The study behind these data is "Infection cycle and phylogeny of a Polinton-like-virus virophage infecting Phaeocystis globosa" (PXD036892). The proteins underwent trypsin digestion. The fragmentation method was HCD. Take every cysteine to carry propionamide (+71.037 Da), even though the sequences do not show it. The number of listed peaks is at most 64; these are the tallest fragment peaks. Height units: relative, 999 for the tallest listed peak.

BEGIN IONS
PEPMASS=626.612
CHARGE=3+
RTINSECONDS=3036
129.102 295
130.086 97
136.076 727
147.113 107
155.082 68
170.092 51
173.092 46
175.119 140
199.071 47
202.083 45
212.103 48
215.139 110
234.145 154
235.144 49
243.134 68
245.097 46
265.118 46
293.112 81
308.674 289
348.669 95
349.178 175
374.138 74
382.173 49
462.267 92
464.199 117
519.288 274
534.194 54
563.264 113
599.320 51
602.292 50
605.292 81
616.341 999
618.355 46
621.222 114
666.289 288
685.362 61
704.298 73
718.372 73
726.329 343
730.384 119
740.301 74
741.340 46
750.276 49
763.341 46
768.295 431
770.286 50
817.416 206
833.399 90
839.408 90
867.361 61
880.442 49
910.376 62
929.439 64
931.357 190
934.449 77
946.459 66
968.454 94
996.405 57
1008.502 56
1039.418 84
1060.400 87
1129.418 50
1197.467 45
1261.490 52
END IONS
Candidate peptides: {"KFM[+15.9949]QDPM[+15.9949]EIYVDDSK": "firm, 99%"}
PTMs: oxidation on M3 and oxidation on M7
Chemical formula: C81H124N18O29S2
Explained intensity: 35%
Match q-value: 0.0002
Order not fixed by the main ion series: K1-M3, Q4-D5
Annotated peaks:
- 129.10: y1-18
- 130.09: y1-17
- 136.08: Imm-Y
- 147.11: y1
- 212.10: b3^2+
- 234.15: y2
- 374.14: internal PM[+15.9949]E
- 382.17: b6^2+
- 464.20: y4
- 563.26: y5
- 602.29: b5-64
- 666.29: b5
- 726.33: y6
- 763.34: b6
- 839.41: y7
- 910.38: b7
- 968.45: y8
- 1039.42: b8
Further peaks fit a co-eluting peptide: DRM[+15.9949]DSFYESNPGLSSR, 3+, precursor 626.27. Ions: y1 175.12, y4 462.27, y5 519.29, b4 534.19, y6 616.34, y7 730.38, b6 768.30, y8 817.42, b7 931.36, y9 946.46, b8 1060.40